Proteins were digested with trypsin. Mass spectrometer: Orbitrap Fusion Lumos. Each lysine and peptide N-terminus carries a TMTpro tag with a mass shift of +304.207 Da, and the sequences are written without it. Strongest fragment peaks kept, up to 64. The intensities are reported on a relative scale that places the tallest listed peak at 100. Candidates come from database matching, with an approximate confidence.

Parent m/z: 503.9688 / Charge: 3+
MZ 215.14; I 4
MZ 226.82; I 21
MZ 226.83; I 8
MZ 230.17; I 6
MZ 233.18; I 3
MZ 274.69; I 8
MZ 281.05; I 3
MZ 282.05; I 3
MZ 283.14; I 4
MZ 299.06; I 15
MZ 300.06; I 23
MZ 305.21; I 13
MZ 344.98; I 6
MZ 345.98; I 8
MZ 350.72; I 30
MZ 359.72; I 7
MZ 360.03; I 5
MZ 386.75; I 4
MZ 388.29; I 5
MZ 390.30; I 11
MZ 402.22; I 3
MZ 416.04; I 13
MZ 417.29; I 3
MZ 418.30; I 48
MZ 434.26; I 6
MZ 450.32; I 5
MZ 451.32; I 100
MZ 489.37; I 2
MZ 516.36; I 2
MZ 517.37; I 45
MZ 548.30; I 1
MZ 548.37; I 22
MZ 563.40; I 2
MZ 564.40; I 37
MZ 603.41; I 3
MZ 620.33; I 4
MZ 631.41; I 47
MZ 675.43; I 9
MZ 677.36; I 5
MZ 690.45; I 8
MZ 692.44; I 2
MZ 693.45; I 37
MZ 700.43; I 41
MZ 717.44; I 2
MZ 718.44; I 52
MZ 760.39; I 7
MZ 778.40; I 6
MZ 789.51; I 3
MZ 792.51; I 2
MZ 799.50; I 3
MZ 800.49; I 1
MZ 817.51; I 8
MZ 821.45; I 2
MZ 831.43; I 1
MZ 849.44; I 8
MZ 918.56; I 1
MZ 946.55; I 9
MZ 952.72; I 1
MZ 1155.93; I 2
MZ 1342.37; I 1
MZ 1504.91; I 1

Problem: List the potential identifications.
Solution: EWGTALPK [almost certain]

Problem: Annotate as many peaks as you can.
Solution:
mz,ion
451.32,y1
548.37,y2
274.69,y2²⁺
434.26,b1
620.33,b2
677.36,b3
778.40,b4
849.44,b5
760.39,b4-H2O
831.43,b5-H2O
821.45,a5
305.21,whole tag
Further peaks fit a co-eluting peptide: IVNSVEIK, 3+, precursor 503.99. Ions: b2 517.37, y2 564.40, b3 631.41, y3 693.45, b4 718.44, y4 792.51, b5 817.51, b6 946.55